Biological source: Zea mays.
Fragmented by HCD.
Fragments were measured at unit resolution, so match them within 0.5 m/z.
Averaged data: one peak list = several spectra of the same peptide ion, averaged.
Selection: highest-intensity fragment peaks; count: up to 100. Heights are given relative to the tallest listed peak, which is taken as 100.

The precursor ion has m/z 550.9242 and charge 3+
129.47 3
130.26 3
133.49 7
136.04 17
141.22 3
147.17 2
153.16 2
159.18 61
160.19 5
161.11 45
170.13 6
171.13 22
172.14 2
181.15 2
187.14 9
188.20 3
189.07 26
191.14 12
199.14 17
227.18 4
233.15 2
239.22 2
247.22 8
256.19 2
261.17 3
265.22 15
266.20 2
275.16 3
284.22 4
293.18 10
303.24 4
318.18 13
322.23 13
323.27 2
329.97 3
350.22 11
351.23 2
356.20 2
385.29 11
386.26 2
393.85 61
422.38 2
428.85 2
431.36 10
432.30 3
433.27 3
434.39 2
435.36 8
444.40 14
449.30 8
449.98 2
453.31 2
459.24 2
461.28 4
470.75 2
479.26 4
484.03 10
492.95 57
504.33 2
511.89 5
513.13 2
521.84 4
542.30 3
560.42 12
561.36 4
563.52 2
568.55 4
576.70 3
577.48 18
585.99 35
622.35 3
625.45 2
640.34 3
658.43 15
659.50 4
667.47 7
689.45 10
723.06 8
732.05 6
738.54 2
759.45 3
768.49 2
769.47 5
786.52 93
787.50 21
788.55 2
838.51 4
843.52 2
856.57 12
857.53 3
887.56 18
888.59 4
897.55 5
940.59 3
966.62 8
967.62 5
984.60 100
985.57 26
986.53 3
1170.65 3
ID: GMEYWPTPEEQRK
Confidence: 99%
Elemental formula: C73H107N19O23S
Monoisotopic mass: 1649.7508 Da
Explained intensity: 70%
Backbone bonds with an ion: 11 of 12
Order not fixed by the main ion series: G1-M2
Explained peaks: 984.60 is y8 | 786.52 is y6 | 393.85 is y6 2+ | 159.18 is imm W | 492.95 is y8 2+ | 161.11 is a2 | 585.99 is y9 2+ | 189.07 is b2 | 985.57 is y8 13C | 171.13 is b2-H2O | 787.50 is y6 13C | 887.56 is y7 | 136.04 is imm Y | 658.43 is y10-H2O 2+ | 444.40 is y7 2+ | 318.18 is b3 | 560.42 is y4 | 484.03 is y8-H2O 2+ | 689.45 is y5 | 431.36 is y3 | 435.36 is y7-H2O 2+ | 966.62 is y8-H2O | 723.06 is y11-H2O 2+ | 732.05 is y11 2+ | 769.47 is y6-NH3 | 967.62 is y8-H2O 13C | 561.36 is y4 13C | 888.59 is y7 13C | 303.24 is y2 | 1170.65 is y9 | 432.30 is y3 13C | 768.49 is y6-H2O | 147.17 is y1